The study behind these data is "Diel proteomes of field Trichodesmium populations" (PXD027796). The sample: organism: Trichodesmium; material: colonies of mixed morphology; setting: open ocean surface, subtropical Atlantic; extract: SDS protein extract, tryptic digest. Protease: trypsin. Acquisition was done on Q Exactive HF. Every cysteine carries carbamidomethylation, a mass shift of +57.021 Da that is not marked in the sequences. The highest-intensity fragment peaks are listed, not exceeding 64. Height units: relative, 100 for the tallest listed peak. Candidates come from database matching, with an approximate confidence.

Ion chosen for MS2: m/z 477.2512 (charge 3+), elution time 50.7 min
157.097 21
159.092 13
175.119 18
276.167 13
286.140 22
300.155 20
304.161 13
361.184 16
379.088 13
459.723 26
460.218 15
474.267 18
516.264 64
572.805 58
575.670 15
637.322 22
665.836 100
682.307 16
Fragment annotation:
mz,ion
175.12,y1
304.16,y2
459.72,y8^2+
516.26,y9^2+
572.81,y10^2+
637.32,y11^2+
665.84,y12^2+
157.10,b2
286.14,b3
300.16,internal GEI
First choice: VGEIIGGSQREER (probable, 85%); else VGELIGGSQREER (outside chance, 10%)
Mods: none | Mass error: -0.2 ppm | Explained intensity: 75% | Cleavages seen: 7 of 12 | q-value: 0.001 | Residues whose order the peaks leave open: G6-E11